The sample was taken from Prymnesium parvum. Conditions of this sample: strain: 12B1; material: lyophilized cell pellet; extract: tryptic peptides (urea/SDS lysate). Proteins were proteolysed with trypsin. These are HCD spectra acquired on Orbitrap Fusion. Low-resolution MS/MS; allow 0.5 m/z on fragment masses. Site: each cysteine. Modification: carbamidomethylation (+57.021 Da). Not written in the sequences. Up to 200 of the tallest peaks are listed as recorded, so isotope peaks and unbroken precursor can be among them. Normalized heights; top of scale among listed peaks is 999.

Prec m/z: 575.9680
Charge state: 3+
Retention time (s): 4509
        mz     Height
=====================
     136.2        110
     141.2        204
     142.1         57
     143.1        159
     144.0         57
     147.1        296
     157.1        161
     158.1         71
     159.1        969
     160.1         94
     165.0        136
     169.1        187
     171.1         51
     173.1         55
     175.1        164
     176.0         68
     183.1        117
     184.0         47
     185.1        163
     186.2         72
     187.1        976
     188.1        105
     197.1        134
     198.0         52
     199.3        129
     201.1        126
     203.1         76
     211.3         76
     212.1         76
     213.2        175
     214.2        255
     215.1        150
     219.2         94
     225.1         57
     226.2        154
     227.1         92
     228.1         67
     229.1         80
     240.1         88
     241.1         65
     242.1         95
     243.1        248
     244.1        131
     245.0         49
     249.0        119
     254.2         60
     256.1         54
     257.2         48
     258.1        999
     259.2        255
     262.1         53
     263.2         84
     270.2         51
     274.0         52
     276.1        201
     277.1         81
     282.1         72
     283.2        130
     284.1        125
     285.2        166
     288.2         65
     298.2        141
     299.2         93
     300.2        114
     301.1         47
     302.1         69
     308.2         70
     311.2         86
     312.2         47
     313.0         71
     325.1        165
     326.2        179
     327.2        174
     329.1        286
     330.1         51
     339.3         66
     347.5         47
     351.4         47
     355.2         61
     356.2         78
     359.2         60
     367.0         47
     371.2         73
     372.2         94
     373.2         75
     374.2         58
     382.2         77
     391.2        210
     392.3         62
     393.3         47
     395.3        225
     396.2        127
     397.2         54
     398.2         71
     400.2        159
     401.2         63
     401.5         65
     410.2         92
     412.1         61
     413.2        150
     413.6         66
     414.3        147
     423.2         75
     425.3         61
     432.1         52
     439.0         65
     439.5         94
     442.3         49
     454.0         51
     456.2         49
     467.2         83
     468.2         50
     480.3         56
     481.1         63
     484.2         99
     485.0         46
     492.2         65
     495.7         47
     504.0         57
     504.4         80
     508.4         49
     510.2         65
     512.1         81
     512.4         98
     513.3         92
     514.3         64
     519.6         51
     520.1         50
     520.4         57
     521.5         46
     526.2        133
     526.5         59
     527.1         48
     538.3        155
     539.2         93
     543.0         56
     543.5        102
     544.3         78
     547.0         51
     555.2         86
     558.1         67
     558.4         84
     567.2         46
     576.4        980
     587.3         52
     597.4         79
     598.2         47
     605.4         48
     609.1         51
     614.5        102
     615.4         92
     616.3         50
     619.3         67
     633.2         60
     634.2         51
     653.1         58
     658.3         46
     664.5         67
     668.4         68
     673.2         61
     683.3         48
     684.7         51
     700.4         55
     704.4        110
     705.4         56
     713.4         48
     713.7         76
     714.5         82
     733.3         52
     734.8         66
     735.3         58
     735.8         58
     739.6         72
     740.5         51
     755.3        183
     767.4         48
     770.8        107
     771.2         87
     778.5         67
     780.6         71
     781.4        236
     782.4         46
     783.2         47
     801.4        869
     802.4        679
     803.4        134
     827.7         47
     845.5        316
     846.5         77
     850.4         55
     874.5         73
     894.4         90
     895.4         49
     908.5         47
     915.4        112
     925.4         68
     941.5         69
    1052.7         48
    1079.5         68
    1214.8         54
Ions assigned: 147.1 -> y1 +K; 276.1 -> y2 +E; 391.2 -> y3 +D; 504.4 -> y4 +L; 704.4 -> y6 +AE; 801.4 -> y7 +P; 187.1 -> b2 +DA; 258.1 -> b3 +A; 329.1 -> b4 +A; 400.2 -> b5 +A; 781.4 -> b16-H2O^2; 159.1 -> a2; 372.2 -> a5; 392.3 -> y3 13C; 705.4 -> y6 13C
Rank 1: DAAAALGNKLPAELDEK
Match confidence: 0.99
Modified residues: none | Cleavages seen: 10 of 16 | Residues the ladder does not order: D1-A2, L6-L10, A12-E13